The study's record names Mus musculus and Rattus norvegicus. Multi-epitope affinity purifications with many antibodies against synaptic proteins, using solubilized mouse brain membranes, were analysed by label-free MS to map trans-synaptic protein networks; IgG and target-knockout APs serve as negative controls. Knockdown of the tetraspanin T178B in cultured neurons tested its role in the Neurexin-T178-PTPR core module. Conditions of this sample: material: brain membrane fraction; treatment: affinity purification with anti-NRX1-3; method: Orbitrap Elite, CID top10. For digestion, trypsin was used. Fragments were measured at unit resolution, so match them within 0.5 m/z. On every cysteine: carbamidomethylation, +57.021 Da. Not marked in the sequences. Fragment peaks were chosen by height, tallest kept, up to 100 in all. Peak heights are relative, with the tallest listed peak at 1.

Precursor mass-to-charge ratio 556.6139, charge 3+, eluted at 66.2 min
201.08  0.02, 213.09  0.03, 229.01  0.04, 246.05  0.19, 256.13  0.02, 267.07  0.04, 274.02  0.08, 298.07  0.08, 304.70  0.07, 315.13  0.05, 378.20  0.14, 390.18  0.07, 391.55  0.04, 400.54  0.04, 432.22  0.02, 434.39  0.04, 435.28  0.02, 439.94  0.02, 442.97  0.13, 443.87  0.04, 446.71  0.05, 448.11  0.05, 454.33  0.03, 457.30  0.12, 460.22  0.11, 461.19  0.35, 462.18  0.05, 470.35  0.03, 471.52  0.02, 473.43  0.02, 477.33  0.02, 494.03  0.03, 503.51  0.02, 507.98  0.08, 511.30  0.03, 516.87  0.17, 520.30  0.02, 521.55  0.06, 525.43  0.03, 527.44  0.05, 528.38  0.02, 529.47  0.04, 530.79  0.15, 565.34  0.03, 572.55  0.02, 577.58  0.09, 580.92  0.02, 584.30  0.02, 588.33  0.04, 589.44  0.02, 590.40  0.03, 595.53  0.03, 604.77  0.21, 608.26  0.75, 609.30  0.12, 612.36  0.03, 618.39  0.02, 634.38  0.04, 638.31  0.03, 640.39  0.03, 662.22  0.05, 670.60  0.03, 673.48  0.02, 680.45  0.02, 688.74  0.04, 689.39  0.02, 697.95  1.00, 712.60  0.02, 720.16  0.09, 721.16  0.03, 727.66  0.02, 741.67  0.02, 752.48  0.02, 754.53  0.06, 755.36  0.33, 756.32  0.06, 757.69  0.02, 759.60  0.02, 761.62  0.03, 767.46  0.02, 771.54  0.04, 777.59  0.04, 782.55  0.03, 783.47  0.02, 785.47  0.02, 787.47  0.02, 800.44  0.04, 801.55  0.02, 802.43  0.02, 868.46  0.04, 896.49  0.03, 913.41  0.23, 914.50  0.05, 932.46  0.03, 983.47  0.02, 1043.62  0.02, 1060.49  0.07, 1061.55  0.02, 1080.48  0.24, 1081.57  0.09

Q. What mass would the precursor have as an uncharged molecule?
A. It comes to 1666.820 Da, via (m/z − 1.00728) × 3.

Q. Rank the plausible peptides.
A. CLWKPDLFFANEK, 99%

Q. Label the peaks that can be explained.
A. 246.05 is a2, 274.02 is b2, 378.20 is y6++, 390.18 is y3, 457.30 is b7++, 460.22 is b3, 461.19 is y4, 462.18 is y4 M+1, 530.79 is b8++, 588.33 is b4, 589.44 is b4 M+1, 604.77 is y10++ or b9++, 608.26 is y5, 609.30 is y5 M+1, 697.95 is y11++, 755.36 is y6, 756.32 is y6 M+1, 800.44 is b6, 801.55 is b6 M+1, 868.46 is y7, 913.41 is b7, 914.50 is b7 M+1, 983.47 is y8, 1060.49 is b8, 1061.55 is b8 M+1, 1080.48 is y9, 1081.57 is y9 M+1

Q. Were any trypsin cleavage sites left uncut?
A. No missed sites.

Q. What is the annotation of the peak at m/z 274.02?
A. Assignment for m/z 274.02: b2, i.e. the first 2 residues (CL), charge 1+.

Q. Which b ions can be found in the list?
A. b2, b3, b4, b6, b7 and b8.